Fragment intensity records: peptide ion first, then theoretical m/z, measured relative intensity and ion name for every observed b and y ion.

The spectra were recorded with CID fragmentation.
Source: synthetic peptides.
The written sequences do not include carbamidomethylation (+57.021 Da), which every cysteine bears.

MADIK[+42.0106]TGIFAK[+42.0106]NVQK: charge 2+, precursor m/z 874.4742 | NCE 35
[275.1714, 0.040] <y2>
[318.1118, 0.100] <b3>
[374.2398, 0.050] <y3>
[431.1959, 0.100] <b4>
[488.2827, 0.350] <y4>
[495.2926, 0.010] <y8^2+>
[523.8033, 0.010] <y9^2+>
[545.7837, 0.010] <b10^2+>
[574.3271, 0.030] <y10^2+>
[601.3014, 0.240] <b5>
[630.8365, 0.010] <b11^2+>
[658.3882, 0.380] <y5>
[659.3799, 0.140] <y11^2+>
[687.8579, 0.010] <b12^2+>
[702.3491, 0.230] <b6>
[715.9219, 0.140] <y12^2+>
[729.4254, 0.500] <y6>
[737.3922, 0.050] <b13^2+>
[759.3705, 0.110] <b7>
[773.4354, 0.080] <y13^2+>
[801.4214, 0.060] <b14^2+>
[808.9540, 0.060] <y14^2+>
[989.5778, 0.170] <y8>
[1019.5230, 0.260] <b9>
[1046.5994, 0.780] <y9>
[1090.5602, 0.210] <b10>
[1147.6470, 1.000] <y10>
[1260.6656, 0.330] <b11>
[1317.7526, 0.480] <y11>
[1374.7086, 0.090] <b12>
[1430.8365, 0.020] <y12>
[1473.7770, 0.160] <b13>
[1545.8635, 0.020] <y13>
[1601.8356, 0.120] <b14>

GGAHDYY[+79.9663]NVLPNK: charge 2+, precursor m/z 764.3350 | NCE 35
[261.1557, 0.030] <y2>
[323.1462, 0.060] <b4>
[358.2085, 0.490] <y3>
[438.1732, 0.050] <b5>
[471.2926, 0.100] <y4>
[529.1924, 0.010] <b9^2+>
[570.3610, 0.020] <y5>
[585.7344, 0.010] <b10^2+>
[601.2365, 0.040] <b6>
[634.2608, 0.010] <b11^2+>
[671.7950, 0.180] <y10^2+>
[684.4039, 0.030] <y6>
[691.2823, 0.010] <b12^2+>
[707.3135, 0.060] <y11^2+>
[735.8243, 0.030] <y12^2+>
[844.2662, 0.030] <b7>
[927.4335, 0.050] <y7>
[958.3091, 0.030] <b8>
[1057.3774, 0.190] <b9>
[1090.4969, 0.120] <y8>
[1170.4615, 1.000] <b10>
[1205.5238, 0.140] <y9>
[1267.5143, 0.020] <b11>
[1381.5573, 0.020] <b12>

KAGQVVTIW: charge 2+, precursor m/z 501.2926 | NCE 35
[205.0972, 0.390] <y1>
[318.1812, 0.090] <y2>
[342.7056, 0.020] <b7^2+>
[385.2194, 0.030] <b4>
[399.2476, 0.030] <b8^2+>
[419.2289, 0.100] <y3>
[484.2878, 0.070] <b5>
[518.2973, 0.050] <y4>
[583.3562, 0.190] <b6>
[617.3657, 0.020] <y5>
[684.4039, 0.100] <b7>
[797.4880, 1.000] <b8>

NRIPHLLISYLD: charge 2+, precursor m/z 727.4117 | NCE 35
[247.1288, 0.065] <y2>
[271.1513, 0.065] <b2>
[366.2192, 0.145] <b6^2+>
[384.2354, 0.129] <b3>
[410.1922, 0.032] <y3>
[422.7612, 0.403] <b7^2+>
[479.3033, 0.484] <b8^2+>
[481.2881, 0.032] <b4>
[497.2242, 0.081] <y4>
[522.8193, 0.274] <b9^2+>
[592.3397, 0.097] <y10^2+>
[604.3510, 0.419] <b10^2+>
[610.3083, 0.113] <y5>
[618.3470, 0.242] <b5>
[660.8929, 1.000] <b11^2+>
[670.3903, 0.081] <y11^2+>
[731.4311, 0.032] <b6>
[836.4764, 0.129] <y7>
[844.5152, 0.323] <b7>
[957.5992, 0.597] <b8>
[973.5353, 0.032] <y8>
[1044.6312, 0.097] <b9>
[1070.5880, 0.177] <y9>
[1183.6721, 0.032] <y10>
[1207.6946, 0.048] <b10>

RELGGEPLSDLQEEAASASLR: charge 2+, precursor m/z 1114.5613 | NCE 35
[375.2350, 0.010] <y3>
[513.2780, 0.040] <b5>
[531.2647, 0.010] <y10^2+>
[533.3042, 0.020] <y5>
[604.3413, 0.030] <y6>
[642.3206, 0.310] <b6>
[648.3331, 0.010] <b12^2+>
[675.3784, 0.210] <y7>
[804.4210, 0.180] <y8>
[812.8943, 0.030] <b15^2+>
[848.4128, 0.020] <b16^2+>
[852.4574, 0.040] <b8>
[891.9288, 0.010] <b17^2+>
[933.4636, 0.020] <y9>
[939.4894, 0.040] <b9>
[971.9894, 0.010] <y19^2+>
[1027.5055, 0.010] <b20^2+>
[1036.5107, 0.050] <y20^2+>
[1054.5164, 0.880] <b10>
[1061.5222, 0.060] <y10>
[1167.6005, 0.060] <b11>
[1174.6062, 1.000] <y11>
[1289.6332, 0.050] <y12>
[1295.6591, 0.040] <b12>
[1376.6652, 0.040] <y13>
[1424.7015, 0.100] <b13>
[1489.7493, 0.010] <y14>
[1553.7441, 0.120] <b14>
[1586.8020, 0.380] <y15>
[1624.7812, 0.040] <b15>
[1695.8184, 0.030] <b16>
[1715.8446, 0.010] <y16>
[1772.8661, 0.010] <y17>
[1829.8876, 0.020] <y18>
[1853.8876, 0.020] <b18>
[1942.9717, 0.030] <y19>

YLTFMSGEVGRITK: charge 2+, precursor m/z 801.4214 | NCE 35
[248.1605, 0.050] <y2>
[277.1547, 0.080] <b2>
[361.2445, 0.090] <y3>
[378.2024, 0.090] <b3>
[430.2534, 0.020] <y8^2+>
[473.7694, 0.030] <y9^2+>
[517.3456, 0.070] <y4>
[525.2708, 0.070] <b4>
[539.2897, 0.070] <y10^2+>
[574.3671, 0.420] <y5>
[612.8239, 0.250] <y11^2+>
[621.3028, 0.080] <b11^2+>
[656.3112, 0.120] <b5>
[663.3477, 1.000] <y12^2+>
[673.4355, 0.430] <y6>
[677.8448, 0.020] <b12^2+>
[719.8898, 0.140] <y13^2+>
[728.3687, 0.100] <b13^2+>
[743.3433, 0.050] <b6>
[859.4996, 0.480] <y8>
[929.4073, 0.150] <b8>
[946.5316, 0.930] <y9>
[1028.4757, 0.040] <b9>
[1077.5721, 0.510] <y10>
[1085.4972, 0.010] <b10>
[1224.6405, 0.240] <y11>
[1241.5983, 0.140] <b11>
[1325.6882, 0.180] <y12>
[1354.6824, 0.210] <b12>
[1438.7722, 0.030] <y13>
[1455.7301, 0.130] <b13>